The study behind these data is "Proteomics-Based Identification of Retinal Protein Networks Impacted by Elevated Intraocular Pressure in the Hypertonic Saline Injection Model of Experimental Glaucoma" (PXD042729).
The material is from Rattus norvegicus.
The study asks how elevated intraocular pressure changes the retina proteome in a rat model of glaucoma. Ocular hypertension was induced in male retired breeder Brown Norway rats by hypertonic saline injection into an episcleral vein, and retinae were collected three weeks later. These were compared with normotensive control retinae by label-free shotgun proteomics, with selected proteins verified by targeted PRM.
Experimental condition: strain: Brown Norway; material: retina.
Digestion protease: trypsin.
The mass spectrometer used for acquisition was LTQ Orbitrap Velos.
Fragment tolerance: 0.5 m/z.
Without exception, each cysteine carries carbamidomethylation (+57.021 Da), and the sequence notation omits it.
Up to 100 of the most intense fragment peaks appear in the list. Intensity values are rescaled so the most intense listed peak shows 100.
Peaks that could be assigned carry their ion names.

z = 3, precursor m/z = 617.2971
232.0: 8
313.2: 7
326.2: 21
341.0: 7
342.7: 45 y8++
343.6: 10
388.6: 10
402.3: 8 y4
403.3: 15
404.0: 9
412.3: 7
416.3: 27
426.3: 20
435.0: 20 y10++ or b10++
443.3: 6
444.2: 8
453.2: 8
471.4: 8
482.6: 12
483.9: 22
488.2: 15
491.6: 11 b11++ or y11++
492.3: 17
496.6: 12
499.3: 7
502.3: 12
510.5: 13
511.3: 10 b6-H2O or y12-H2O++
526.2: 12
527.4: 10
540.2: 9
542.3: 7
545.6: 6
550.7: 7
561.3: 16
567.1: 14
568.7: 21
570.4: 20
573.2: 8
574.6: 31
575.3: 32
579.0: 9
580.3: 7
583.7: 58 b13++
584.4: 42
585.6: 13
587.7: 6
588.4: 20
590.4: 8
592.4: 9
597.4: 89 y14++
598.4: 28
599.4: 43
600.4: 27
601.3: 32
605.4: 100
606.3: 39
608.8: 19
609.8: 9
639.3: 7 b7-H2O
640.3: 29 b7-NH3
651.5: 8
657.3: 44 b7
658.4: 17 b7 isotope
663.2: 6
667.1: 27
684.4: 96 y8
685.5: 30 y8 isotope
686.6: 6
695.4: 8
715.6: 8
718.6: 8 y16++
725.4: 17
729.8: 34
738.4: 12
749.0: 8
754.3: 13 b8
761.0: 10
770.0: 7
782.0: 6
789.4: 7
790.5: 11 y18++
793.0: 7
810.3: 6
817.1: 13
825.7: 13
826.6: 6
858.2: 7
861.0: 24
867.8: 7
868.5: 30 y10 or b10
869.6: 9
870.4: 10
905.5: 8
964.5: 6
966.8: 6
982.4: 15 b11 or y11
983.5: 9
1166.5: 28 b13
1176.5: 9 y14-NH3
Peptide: QAASGNQPGGNPSPGGAPASK
ID confidence: secure, 99%
Also possible: none close
Formula: C75H120N26O29; Calculated mass: 1848.8715 Da; Share of listed intensity explained: 33%; Bond coverage: 6 of 20; Protein: Phosphodiesterase (Pde6a, D3Z8C9); Position in protein: 835-855; Species: Rattus norvegicus; Neutral mass: 1848.869 Da